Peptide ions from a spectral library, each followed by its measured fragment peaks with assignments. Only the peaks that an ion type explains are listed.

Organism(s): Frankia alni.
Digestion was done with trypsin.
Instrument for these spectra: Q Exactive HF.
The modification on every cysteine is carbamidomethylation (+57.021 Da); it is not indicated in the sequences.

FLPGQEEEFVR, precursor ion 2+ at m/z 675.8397
101.07 | 52 "Imm-Q"
102.06 | 54 "Imm-E"
120.08 | 386 "Imm-F"
155.08 | 54 "PG internal"
158.09 | 35 "y(1)-NH3"
175.12 | 276 "y(1)"
183.15 | 60 "LP-CO internal"
211.15 | 38 "LP internal"
233.16 | 383 "a(2)"
261.16 | 46 "b(2)"
283.14 | 115 "PGQ internal"
459.72 | 45 "y(7)-H2O++"
537.25 | 133 "y(9)-NH3++"
545.76 | 999 "y(9)++"
550.30 | 33 "y(4)"
679.34 | 115 "y(5)"
808.38 | 109 "y(6)"
936.44 | 51 "y(7)"
976.44 | 37 "y(8)-NH3"
993.47 | 364 "y(8)"
1090.52 | 505 "y(9)"
Reliability: 99%

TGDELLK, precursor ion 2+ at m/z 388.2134
74.06 | 999 "a(1)"
84.04 | 317 "Imm-E-H2O"
84.08 | 418 "Imm-K-NH3"
86.10 | 994 "Imm-L/I"
102.06 | 47 "Imm-E"
129.10 | 481 "y(1)-H2O"
130.09 | 241 "y(1)-NH3"
131.08 | 241 "a(2)"
141.07 | 44 "b(2)-H2O"
147.11 | 459 "y(1)"
159.08 | 278 "b(2)"
173.06 | 38 "GD internal"
215.14 | 39 "EL-CO internal"
243.13 | 49 "EL internal"
245.08 | 36 "DE internal"
260.20 | 213 "y(2)"
274.10 | 41 "b(3)"
302.10 | 87 "GDE internal"
358.16 | 104 "DEL internal"
373.28 | 46 "y(3)"
415.18 | 128 "GDEL internal"
484.31 | 31 "y(4)-H2O"
502.32 | 104 "y(4)"
617.35 | 166 "y(5)"
674.37 | 283 "y(6)"
Reliability: 99%

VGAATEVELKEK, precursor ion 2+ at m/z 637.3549
102.06 | 171 "Imm-E"
129.10 | 684 "a(2)"
130.09 | 109 "y(1)-NH3"
147.11 | 137 "y(1)"
157.10 | 819 "b(2)"
228.13 | 999 "b(3)"
276.16 | 196 "y(2)"
404.25 | 190 "y(3)"
488.27 | 115 "y(8)++"
517.34 | 214 "y(4)"
523.79 | 339 "y(9)++"
529.27 | 449 "b(6)"
559.31 | 178 "y(10)++"
587.82 | 354 "y(11)++"
628.35 | 190 "prec-H2O++"
646.38 | 228 "y(5)"
745.44 | 522 "y(6)"
874.49 | 373 "y(7)"
975.53 | 924 "y(8)"
1046.57 | 336 "y(9)"
1117.60 | 122 "y(10)"
1174.65 | 184 "y(11)"
Reliability: 99%

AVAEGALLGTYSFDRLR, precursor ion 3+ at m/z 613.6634
136.08 | 59 "Imm-Y"
143.12 | 537 "a(2)"
157.13 | 114 "AL-CO internal"
171.11 | 360 "b(2)"
173.09 | 92 "AE-CO internal"
175.12 | 119 "y(1)"
185.13 | 185 "AL internal"
201.09 | 71 "AE internal"
242.15 | 135 "b(3)"
258.11 | 84 "AEG internal"
271.18 | 34 "y(2)-NH3"
284.20 | 17 "LLG internal"
288.20 | 17 "y(2)"
300.15 | 15 "VAE internal"
329.14 | 38 "AEGA internal"
353.18 | 13 "b(4)-H2O"
371.19 | 15 "b(4)"
444.30 | 112 "y(3)"
529.27 | 15 "y(8)++"
557.79 | 129 "y(9)++"
670.87 | 127 "y(11)++"
706.39 | 54 "y(5)"
725.89 | 12 "y(13)-H2O++"
734.90 | 581 "y(13)++"
790.41 | 67 "y(14)-H2O++"
793.43 | 13 "y(6)"
799.42 | 332 "y(14)++"
825.93 | 45 "y(15)-H2O++"
826.43 | 52 "y(15)-NH3++"
834.94 | 999 "y(15)++"
939.46 | 11 "y(7)-NH3"
1040.51 | 12 "y(8)-NH3"
1096.55 | 39 "y(9)-H2O"
1097.53 | 97 "y(9)-NH3"
1114.57 | 34 "y(9)"
1210.62 | 38 "y(10)-NH3"
Reliability: 99%